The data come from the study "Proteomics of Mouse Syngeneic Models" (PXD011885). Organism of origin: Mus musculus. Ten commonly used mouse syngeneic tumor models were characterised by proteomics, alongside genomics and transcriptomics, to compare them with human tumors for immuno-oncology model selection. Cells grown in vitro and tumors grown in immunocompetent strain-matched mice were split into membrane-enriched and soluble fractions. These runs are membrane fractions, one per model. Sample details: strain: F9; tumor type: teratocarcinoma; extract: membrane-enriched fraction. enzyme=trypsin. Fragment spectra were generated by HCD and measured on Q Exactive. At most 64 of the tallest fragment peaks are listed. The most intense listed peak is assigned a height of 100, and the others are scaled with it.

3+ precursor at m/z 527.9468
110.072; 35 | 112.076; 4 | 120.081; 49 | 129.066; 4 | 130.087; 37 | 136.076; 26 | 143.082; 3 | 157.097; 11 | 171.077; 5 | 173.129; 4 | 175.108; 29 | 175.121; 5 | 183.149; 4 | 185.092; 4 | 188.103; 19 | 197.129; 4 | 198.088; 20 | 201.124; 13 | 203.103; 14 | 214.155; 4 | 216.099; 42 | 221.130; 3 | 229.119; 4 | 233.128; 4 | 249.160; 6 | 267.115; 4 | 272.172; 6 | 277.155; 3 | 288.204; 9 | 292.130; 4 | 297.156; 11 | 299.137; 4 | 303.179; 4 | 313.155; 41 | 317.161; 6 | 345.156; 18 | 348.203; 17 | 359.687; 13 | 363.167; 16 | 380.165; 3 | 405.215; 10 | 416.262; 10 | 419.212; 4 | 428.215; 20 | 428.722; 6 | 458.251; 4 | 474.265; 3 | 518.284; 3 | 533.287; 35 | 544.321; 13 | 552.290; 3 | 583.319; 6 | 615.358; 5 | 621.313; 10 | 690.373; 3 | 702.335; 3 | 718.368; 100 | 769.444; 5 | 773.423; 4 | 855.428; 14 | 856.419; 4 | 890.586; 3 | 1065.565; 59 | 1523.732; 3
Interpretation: TTNTVPLHPYWPR
P(correct): 99%
Modified residues: none
Molecular formula: C74H108N20O19
Share of listed intensity explained: 59%
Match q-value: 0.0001
Protein: 3-beta-hydroxysteroid-Delta(8),Delta(7)-isomerase (Ebp, P70245)
Taxon: Mus musculus
Precursor neutral mass: 1580.819 Da
Order not shown by the fragments: N3-V5, P6-L7
Annotation: 110.07: immonium H, 136.08: immonium Y, 173.13: int TV-28, 175.11: a2, 175.12: y1, 185.09: b2-18, 188.10: int TN-28, 197.13: int VP, 198.09: int TN-18, 201.12: int TV, 203.10: b2, 216.10: int TN, 272.17: y2, 299.14: b3-18, 348.20: int PLH, 359.69: y5^2, 428.22: y6^2, 458.25: y3, 533.29: y8^2, 621.31: y4, 718.37: y5, 855.43: y6, 1065.57: y8